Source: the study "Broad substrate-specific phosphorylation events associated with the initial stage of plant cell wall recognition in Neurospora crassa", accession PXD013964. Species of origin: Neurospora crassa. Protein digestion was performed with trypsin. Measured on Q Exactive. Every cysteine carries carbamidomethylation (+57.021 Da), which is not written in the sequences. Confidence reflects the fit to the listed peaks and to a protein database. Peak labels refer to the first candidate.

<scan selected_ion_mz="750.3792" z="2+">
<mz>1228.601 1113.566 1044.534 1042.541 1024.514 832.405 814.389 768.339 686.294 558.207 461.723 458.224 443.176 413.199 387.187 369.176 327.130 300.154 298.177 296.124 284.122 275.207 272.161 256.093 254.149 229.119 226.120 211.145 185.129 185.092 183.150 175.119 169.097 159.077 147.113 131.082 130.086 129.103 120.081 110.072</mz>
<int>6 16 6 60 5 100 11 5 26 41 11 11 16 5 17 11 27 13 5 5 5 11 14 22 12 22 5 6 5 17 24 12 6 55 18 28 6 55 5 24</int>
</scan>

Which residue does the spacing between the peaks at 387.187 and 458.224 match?
Here the gap is 71.037, a match for alanine (A) with its residue mass of 71.037.

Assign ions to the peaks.
129.103 -> y1-H2O, 130.086 -> y1-NH3, 131.082 -> a2, 147.113 -> y1, 159.077 -> b2, 169.097 -> AP internal, 183.150 -> PI-CO internal, 185.092 -> PS internal, 185.129 -> AL internal, 211.145 -> PI internal, 229.119 -> LD internal, 254.149 -> b3-H2O, 272.161 -> b3, 275.207 -> y2, 284.122 -> DAP internal, 298.177 -> IPS internal, 300.154 -> ALD internal, 369.176 -> b4-H2O, 387.187 -> b4, 443.176 -> PSEE internal, 458.224 -> b5, 558.207 -> PSEED internal, 686.294 -> PSEEDK internal, 814.389 -> y7-H2O, 832.405 -> y7, 1042.541 -> y9, 1113.566 -> y10, 1228.601 -> y11

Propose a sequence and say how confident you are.
#1 SALDAPIPSEEDKK - confident, 99%